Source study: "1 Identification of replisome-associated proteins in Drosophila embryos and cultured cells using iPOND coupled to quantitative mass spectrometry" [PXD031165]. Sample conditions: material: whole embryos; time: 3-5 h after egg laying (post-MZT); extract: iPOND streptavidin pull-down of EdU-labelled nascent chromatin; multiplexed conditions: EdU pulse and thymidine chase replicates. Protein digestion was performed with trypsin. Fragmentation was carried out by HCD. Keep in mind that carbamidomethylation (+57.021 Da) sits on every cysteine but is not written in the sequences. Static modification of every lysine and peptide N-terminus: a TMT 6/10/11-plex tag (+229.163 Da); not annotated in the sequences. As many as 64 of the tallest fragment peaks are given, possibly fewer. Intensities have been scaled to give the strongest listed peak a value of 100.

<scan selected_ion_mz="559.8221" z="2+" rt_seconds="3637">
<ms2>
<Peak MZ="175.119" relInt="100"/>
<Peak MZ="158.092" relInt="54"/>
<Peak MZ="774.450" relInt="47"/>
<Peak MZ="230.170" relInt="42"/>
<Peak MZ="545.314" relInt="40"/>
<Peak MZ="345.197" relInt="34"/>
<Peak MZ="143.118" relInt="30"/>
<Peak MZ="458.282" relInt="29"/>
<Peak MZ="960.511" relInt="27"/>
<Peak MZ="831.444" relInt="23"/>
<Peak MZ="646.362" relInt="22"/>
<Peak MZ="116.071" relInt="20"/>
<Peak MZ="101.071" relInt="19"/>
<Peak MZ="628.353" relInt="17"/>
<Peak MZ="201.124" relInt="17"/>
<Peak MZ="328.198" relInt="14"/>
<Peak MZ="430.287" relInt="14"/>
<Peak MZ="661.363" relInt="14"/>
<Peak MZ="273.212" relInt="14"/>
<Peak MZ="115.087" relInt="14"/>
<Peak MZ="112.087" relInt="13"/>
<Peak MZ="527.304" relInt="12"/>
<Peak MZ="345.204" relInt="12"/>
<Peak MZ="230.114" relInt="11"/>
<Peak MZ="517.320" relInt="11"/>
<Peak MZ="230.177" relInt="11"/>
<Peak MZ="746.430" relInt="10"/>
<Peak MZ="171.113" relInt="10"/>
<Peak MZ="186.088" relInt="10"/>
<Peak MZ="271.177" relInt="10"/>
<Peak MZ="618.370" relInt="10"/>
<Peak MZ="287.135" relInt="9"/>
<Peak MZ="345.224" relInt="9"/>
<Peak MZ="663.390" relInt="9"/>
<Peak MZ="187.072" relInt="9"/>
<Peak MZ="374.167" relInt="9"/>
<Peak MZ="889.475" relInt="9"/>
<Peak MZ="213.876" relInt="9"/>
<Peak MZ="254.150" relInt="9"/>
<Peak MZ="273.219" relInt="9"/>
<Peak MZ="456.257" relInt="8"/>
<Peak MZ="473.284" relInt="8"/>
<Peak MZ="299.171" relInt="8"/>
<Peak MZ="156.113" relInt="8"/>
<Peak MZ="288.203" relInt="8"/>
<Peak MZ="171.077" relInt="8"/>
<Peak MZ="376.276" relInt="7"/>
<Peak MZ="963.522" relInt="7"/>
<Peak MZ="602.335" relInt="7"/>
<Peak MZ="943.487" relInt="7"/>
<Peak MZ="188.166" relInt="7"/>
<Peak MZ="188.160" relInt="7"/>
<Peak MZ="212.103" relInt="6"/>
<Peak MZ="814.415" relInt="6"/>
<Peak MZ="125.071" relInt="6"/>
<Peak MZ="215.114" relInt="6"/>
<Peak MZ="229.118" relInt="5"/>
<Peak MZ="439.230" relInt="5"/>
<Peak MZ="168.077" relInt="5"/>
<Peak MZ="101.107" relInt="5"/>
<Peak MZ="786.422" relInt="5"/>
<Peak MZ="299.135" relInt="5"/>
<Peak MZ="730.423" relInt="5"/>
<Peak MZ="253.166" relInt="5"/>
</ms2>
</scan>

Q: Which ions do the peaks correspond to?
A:
- 101.071: imm Q
- 112.087: imm R-NH3
- 143.118: GI-CO internal
- 158.092: y1-NH3
- 171.113: GI internal
- 175.119: y1
- 186.088: QG internal
- 201.124: LS internal
- 212.103: TQ-H2O internal
- 230.114: TQ internal
- 230.170: cleaved tag
- 271.177: y2-NH3
- 287.135: TQG internal
- 288.203: y2
- 299.171: QGI internal
- 328.198: y3-NH3
- 345.197: b1
- 345.224: y3
- 374.167: STQG internal
- 430.287: a2
- 456.257: y4-NH3
- 458.282: b2
- 473.284: y4
- 517.320: a3
- 527.304: b3-H2O
- 545.314: b3
- 618.370: a4
- 628.353: b4-H2O
- 646.362: b4
- 661.363: y6
- 774.450: y7
- 814.415: b6-NH3
- 831.444: b6

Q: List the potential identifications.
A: {"DLSTQGIR": "confident, 99%"}